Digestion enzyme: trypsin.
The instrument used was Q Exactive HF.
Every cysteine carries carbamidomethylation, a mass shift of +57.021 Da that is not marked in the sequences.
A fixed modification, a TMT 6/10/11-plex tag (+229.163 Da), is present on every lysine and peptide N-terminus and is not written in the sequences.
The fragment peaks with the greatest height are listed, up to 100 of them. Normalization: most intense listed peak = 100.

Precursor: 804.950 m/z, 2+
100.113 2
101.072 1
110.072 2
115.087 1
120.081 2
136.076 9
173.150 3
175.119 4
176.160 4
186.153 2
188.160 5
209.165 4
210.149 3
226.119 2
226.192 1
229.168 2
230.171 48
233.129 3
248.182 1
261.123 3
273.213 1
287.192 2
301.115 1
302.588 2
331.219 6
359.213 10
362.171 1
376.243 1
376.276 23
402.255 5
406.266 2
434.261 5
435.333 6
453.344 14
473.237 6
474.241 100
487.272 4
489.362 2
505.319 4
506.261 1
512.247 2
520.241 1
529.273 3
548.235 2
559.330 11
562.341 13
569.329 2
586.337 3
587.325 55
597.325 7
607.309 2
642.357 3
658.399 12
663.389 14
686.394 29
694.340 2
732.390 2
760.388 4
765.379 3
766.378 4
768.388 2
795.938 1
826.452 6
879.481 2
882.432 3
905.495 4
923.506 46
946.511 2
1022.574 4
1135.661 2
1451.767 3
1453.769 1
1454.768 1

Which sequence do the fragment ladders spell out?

Precursor record: m/z 804.950 | charge 2+ | neutral mass 1607.885 Da.

y ions in order from the C-terminus, measured from water plus a proton (19.018):
y1 376.276: +357.258 = K(+229.16)
y2 505.319: +129.043 = E
y3 562.341: +57.022 = G
y4 663.389: +101.048 = T
y5 826.452: +163.063 = Y
y6 923.506: +97.054 = P
y7 1022.574: +99.068 = V
y8 1135.661: +113.087 = L/I
Gap from the last y ion to MH+: 473.23 = a gap, perhaps D + E, or M(+15.99) + P, after taking off the terminal +229.16

b-ion series, N-terminus onward, starting at 1.007 (a proton):
b1 359.213: +358.206 = E with the terminal +229.16
b2 474.241: +115.028 = D
b3 587.325: +113.084 = L/I
b4 686.394: +99.069 = V
b6 946.511: +260.117 = a gap, perhaps L/I + M(+15.99), or P + Y

EDLVPYTGEK matches; calculated mass 1607.881 Da. The steps do not tell L from I, so the letters chosen there are not shown by the ladders.

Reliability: confident
Interpreted peaks: 376.276 y1, 505.319 y2, 562.341 y3, 663.389 y4, 826.452 y5, 923.506 y6, 1022.574 y7, 1135.661 y8, 359.213 b1, 474.241 b2, 587.325 b3, 686.394 b4, 946.511 b6, 905.495 y6-H2O, 331.219 a1, 559.330 a3, 658.399 a4, 795.938 precursor-H2O^2, 233.129 internal-PY-CO, 261.123 internal-PY, 362.171 internal-PYT, 548.235 internal-PYTGE, 136.076 imm. Y, 230.171 whole tag